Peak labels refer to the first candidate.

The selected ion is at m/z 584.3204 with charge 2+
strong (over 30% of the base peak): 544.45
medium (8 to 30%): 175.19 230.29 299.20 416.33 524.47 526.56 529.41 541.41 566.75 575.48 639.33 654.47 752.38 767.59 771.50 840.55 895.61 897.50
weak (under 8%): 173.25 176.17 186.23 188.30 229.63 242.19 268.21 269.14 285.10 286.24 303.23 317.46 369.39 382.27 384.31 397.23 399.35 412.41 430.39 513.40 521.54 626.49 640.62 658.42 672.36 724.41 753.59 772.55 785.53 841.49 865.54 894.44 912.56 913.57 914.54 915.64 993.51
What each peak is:
175.19 → y1 +R
303.23 → y2 +Q
416.33 → y3 +L
529.41 → y4 +I
658.42 → y5 +E
771.50 → y6 +L
397.23 → b1 +[TMT6plex]-S[Phospho]
639.33 → b3 +LE
752.38 → b4 +I
865.54 → b5 +L
993.51 → b6 +Q
286.24 → y2-NH3
399.35 → y3-NH3
412.41 → b2-H3PO4
541.41 → b3-H3PO4
654.47 → b4-H3PO4
767.59 → b5-H3PO4
895.61 → b6-H3PO4
724.41 → a4
575.48 → precursor-H2O^2
772.55 → y6 13C
Match: [TMT6plex]-S[Phospho]LEILQR - 0.99
PTMs: a TMT 6/10/11-plex tag on the N-terminus and phosphorylation on S1
Theoretical neutral mass: 1166.6263 Da
Precursor error: -0.1 ppm
Bonds covered: 6 of 6
Order not shown by the fragments: none

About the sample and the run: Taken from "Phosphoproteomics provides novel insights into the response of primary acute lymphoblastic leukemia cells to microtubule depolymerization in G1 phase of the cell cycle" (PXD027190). Sample species: Homo sapiens. Experimental condition: strain: ALL-5 primary acute lymphoblastic leukemia cells; material: cells (G1 phase, elutriated); health: acute lymphoblastic leukemia; medium: Iscove's Modified Dulbecco's Medium with supplements; extract: phosphopeptide enriched (TiO2 and Fe-NTA). The digesting enzyme was trypsin. For these measurements the instrument was Orbitrap Fusion Lumos. Fragment m/z values are accurate only to about 0.5.